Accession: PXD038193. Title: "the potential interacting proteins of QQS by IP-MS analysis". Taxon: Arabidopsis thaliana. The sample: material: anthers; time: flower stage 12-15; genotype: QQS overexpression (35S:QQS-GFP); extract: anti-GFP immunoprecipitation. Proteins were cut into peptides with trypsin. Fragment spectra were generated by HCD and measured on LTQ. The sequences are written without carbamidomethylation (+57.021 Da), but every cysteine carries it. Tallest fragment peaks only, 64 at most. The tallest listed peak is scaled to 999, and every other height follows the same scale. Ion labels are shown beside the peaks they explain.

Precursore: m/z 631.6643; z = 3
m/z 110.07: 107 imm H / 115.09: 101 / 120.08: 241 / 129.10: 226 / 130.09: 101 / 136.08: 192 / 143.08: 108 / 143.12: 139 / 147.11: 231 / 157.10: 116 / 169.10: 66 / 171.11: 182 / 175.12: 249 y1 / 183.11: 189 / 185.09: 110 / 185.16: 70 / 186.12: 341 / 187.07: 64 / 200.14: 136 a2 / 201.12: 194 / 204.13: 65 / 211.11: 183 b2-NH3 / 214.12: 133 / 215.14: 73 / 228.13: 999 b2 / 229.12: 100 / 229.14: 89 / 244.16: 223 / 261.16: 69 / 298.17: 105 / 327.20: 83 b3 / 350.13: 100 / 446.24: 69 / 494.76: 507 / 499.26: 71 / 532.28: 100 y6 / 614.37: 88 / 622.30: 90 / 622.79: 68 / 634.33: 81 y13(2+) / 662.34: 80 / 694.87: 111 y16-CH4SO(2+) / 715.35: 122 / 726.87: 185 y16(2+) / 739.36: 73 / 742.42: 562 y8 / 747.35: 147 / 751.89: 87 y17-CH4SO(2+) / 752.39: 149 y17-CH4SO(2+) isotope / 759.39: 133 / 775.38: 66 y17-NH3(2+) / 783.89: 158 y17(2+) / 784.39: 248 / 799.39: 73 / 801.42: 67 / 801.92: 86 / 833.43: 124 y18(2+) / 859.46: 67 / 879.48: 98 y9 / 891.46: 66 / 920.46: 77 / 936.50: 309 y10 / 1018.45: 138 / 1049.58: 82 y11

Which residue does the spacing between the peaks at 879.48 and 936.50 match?
They sit 57.02 apart, and that matches glycine (G) (residue mass 57.02).

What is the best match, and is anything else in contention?
INVNGGAM(+15.99)AIGHPLGATGAR
Estimated confidence: high, 99%

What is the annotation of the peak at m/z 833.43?
The peak at m/z 833.43 belongs to y18(2+), i.e. the last 18 residues (VNGGAMAIGHPLGATGAR), charge 2+.

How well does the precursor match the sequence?
Theoretical m/z 631.6635; mass error +1.3 ppm.

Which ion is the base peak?
The ion at m/z 228.13 is b2, corresponding to the first 2 residues (IN), charge 1+.